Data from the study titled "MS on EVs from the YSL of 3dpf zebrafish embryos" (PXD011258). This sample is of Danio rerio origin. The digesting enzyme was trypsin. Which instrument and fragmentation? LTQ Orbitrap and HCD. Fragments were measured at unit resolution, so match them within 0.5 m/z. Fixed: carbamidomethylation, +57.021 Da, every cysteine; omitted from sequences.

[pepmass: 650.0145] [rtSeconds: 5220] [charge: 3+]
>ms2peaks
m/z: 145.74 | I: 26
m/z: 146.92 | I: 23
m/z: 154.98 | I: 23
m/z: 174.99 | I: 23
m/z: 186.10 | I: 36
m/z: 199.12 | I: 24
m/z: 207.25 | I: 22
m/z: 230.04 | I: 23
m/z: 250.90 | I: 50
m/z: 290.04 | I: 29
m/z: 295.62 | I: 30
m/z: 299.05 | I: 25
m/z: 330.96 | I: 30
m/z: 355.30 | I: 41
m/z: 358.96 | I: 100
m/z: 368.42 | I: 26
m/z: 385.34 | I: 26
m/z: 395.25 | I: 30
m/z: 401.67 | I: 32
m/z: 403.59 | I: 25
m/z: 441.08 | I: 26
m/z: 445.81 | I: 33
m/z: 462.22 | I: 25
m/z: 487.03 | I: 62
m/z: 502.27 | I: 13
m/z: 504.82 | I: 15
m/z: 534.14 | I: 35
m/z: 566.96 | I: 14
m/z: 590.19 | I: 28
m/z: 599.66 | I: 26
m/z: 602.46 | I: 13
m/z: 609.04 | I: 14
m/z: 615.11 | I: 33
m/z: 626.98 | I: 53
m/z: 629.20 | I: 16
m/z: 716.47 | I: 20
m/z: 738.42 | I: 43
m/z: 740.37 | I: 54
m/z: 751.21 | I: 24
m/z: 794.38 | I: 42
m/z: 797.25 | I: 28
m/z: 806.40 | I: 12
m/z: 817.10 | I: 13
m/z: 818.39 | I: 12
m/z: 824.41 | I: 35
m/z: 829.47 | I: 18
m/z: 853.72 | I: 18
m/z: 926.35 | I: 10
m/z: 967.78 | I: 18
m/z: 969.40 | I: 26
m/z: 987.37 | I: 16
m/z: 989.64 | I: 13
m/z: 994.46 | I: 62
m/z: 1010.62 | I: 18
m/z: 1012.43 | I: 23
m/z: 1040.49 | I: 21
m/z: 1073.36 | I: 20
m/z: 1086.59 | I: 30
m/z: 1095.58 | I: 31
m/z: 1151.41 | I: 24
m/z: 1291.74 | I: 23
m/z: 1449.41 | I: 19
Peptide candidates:
1. IRDIELLTGLSFYHDR | 99%
Calculated monoisotopic mass: 1947.0214 Da; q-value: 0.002; Source protein: Ectonucleotide pyrophosphatase/phosphodiesterase 1 (enpp1, B0JZL7); Protein positions: 847-862; Taxon: Danio rerio; Residues whose order the peaks leave open: I1-D3, I4-L6, G9-L10, S11-F12, Y13-H14
Marked peaks:
174.99  y1
290.04  y2
145.74  y2(2+)
590.19  y4
295.62  y4(2+)
824.41  y6
994.46  y8
1095.58  y9
385.34  b3
740.37  b6
806.40  y6-H2O